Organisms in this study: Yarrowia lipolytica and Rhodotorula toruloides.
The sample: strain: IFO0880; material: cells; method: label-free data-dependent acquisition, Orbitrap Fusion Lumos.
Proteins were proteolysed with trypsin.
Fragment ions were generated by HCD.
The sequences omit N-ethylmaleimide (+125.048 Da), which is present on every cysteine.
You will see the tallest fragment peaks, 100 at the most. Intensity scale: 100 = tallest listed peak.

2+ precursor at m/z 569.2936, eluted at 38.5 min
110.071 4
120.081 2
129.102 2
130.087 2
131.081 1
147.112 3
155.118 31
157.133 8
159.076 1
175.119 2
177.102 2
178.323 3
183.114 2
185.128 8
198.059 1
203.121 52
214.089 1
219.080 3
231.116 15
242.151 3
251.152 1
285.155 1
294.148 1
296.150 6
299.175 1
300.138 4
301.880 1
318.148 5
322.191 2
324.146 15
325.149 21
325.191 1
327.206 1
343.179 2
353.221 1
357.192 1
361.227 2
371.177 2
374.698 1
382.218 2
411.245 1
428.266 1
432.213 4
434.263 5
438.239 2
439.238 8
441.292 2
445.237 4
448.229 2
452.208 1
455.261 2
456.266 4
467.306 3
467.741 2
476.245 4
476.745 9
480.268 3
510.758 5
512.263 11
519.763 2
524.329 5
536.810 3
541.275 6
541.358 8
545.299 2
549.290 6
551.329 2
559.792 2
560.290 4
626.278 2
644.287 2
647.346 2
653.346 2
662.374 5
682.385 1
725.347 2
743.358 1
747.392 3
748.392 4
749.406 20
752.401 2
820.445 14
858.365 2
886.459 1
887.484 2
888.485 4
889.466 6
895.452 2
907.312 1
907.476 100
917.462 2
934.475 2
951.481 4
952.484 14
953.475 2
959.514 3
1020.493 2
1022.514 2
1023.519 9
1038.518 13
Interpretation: VMSASLDSTVK
Certainty: very strong
Competing matches: -
Modified residues: none
Molecular formula: C47H84N12O18S
Theoretical neutral mass: 1136.5747 Da
Mass error: -1.8 ppm
Matched intensity: 49%
Cleavages seen: 8 of 10
Precursor neutral mass: 1136.573 Da
Order not fixed by the main ion series: S8-V10
Fragment matches: y1 = 147.112; y4 = 434.263; y5 = 549.290; y6 = 662.374; y7 = 749.406; y8 = 820.445; y9 = 907.476; y10 = 1038.518; y10++ = 519.763; b2 = 231.116; b3 = 318.148; y1-H2O = 129.102; y1-NH3 = 130.087; y9-H2O = 889.466; y9-H2O++ = 445.237; y10-H2O++ = 510.758; b3-H2O = 300.138; b4-H2O = 371.177; a2 = 203.121; precursor-H2O++ = 560.290; internal SA-CO = 131.081; internal SA = 159.076; internal MS = 219.080